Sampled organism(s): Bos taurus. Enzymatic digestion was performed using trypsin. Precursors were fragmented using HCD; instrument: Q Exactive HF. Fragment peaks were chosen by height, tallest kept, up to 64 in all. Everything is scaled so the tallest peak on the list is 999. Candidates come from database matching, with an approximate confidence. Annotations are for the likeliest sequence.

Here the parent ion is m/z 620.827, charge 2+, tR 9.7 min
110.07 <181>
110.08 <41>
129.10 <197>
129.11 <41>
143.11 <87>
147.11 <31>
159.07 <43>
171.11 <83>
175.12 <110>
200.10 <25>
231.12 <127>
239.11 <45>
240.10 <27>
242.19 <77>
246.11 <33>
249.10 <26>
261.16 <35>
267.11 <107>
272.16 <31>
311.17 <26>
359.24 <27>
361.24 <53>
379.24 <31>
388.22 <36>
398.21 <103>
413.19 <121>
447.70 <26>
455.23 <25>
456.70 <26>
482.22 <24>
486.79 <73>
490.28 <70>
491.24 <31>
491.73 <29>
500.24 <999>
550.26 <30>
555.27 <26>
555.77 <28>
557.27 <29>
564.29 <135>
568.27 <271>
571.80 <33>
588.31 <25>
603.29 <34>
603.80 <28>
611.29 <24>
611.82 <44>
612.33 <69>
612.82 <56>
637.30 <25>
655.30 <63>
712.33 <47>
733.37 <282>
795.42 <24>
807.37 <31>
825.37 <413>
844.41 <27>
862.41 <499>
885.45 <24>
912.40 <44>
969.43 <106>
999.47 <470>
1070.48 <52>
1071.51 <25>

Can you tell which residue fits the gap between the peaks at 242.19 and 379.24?
Observed difference: 137.05. Matching residue: histidine (H). Residue mass: 137.06.

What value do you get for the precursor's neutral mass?
Multiplying (m/z − 1.00728) by 2 gives a neutral mass of 1239.639 Da.

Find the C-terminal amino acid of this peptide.
Residue: arginine (R).

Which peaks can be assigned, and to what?
Imm-R = 129.11 | HE-CO internal = 239.11 | b2 = 242.19 | HE-H2O internal = 249.10 | HE internal = 267.11 | y3 = 359.24 | b3-H2O = 361.24 | b3 = 379.24 | y4 = 490.28 | y8-H2O++ = 491.24 | y8-NH3++ = 491.73 | y8++ = 500.24 | y9-NH3++ = 555.77 | y9++ = 564.29 | parent-H2O++ = 611.82 | y6 = 733.37 | y7 = 862.41 | y8 = 999.47

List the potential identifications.
LKHENEMALR, 99%